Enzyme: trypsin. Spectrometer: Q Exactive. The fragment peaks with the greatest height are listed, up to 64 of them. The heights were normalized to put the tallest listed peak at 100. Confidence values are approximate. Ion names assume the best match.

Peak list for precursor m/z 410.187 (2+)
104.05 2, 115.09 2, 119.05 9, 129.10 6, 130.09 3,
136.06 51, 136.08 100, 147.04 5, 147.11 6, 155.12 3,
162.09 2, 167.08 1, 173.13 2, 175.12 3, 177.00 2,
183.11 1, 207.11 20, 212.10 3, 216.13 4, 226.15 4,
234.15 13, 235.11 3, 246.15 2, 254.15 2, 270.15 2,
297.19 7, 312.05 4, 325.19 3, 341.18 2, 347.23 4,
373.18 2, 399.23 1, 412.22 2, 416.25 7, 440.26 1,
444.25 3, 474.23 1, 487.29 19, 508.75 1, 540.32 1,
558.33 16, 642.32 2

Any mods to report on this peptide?
Yes, as follows: phosphorylation on S4.

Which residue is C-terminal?
K, lysine.

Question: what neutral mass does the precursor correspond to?
Using (m/z − 1.00728) × 2, the mass is 818.359 Da.

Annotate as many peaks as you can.
imm(Y) 136.08
a2 207.11
y5-H3PO4 487.29
y6-H3PO4 558.33
y2 234.15
y4-H3PO4 416.25
y1-H2O 129.10
y1 147.11
y2-H2O 216.13
y3 347.23
b2 235.11
y1-NH3 130.09

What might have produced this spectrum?
YAAS(+79.97)ISK - 99%

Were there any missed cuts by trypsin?
It has none.

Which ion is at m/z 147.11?
What appears at m/z 147.11 is y1, namely the last residue (K), charge 1+.